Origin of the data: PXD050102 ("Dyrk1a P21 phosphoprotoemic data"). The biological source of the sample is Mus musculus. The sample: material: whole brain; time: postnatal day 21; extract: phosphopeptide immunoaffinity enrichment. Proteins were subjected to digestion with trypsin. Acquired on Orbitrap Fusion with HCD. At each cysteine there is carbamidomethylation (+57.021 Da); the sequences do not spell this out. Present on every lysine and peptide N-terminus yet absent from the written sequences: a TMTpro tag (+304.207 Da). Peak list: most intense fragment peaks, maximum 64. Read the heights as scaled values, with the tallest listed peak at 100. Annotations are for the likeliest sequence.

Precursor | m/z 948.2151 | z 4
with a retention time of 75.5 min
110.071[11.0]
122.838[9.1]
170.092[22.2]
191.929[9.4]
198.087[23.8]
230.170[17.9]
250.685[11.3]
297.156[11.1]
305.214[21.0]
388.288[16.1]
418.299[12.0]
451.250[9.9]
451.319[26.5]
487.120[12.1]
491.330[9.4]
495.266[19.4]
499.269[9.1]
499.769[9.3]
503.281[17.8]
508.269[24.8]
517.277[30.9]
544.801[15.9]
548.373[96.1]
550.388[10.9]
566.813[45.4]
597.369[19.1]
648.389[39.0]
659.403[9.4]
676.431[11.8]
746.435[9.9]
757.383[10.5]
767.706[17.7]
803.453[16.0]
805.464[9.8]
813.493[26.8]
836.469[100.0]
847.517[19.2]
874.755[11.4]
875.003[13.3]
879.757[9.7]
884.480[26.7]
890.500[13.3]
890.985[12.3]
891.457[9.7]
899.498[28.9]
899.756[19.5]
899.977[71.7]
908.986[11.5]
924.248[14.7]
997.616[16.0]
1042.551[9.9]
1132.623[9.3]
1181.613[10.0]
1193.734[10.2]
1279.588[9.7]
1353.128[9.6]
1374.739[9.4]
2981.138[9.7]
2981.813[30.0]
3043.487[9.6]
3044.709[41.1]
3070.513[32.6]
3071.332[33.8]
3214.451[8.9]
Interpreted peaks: y2 548.373; b3 648.389; y4 813.493; y1 451.319; cleaved tag 305.214; y8²⁺ 597.369; y12-H3PO4²⁺ 803.453; y6 997.616; b1 418.299; y3 676.431; immonium H 110.071; y8 1193.734; y25-H3PO4 3043.487; y3-NH3 659.403
Likeliest peptide: LTETM[Oxidation]TNVLEGDSMDQDVES[Phospho]PVAIHQPK via the M+1 peak, favoured, 75% or LTETM[Oxidation]TNVLEGDS[Phospho]MDQDVESPVAIHQPK via the M+1 peak, outside chance, 5%
The site of the modification is ambiguous.